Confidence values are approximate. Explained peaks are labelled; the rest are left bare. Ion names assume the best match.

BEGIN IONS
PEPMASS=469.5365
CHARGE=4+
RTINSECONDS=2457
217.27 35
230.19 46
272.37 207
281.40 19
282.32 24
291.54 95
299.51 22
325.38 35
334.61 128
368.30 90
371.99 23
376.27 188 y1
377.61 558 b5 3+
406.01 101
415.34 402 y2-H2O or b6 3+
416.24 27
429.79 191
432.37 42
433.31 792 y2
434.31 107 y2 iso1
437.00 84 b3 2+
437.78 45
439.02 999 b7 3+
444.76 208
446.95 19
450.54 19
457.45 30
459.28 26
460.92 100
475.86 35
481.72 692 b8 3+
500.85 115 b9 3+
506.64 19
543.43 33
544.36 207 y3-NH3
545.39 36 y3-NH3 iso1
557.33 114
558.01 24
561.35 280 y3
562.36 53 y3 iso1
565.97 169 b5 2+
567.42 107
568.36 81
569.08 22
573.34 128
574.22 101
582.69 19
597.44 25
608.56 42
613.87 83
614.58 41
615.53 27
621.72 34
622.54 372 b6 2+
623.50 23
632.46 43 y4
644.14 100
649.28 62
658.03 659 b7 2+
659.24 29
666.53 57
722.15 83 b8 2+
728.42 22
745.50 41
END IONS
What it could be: {"[+229.1629]-RK[+229.1629]EEELAQGK[+229.1629]": 0.99}
Mods: a TMT 6/10/11-plex tag on the N-terminus, a TMT 6/10/11-plex tag on K2 and a TMT 6/10/11-plex tag on K10; Elemental formula: C73[13C]12H146N19[15N]3O24; Calculated mass: 1874.1194 Da; Mass error: -1.3 ppm; Explained intensity: 68%; Bonds covered: 6 of 9; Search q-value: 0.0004; Taxon: Mus musculus; Observed mass: 1874.117 Da

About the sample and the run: Source organism: Mus musculus. The peptides result from digestion with trypsin. Which instrument and fragmentation? Orbitrap Fusion Lumos and CID. MS2 resolution: low (0.5 m/z tolerance).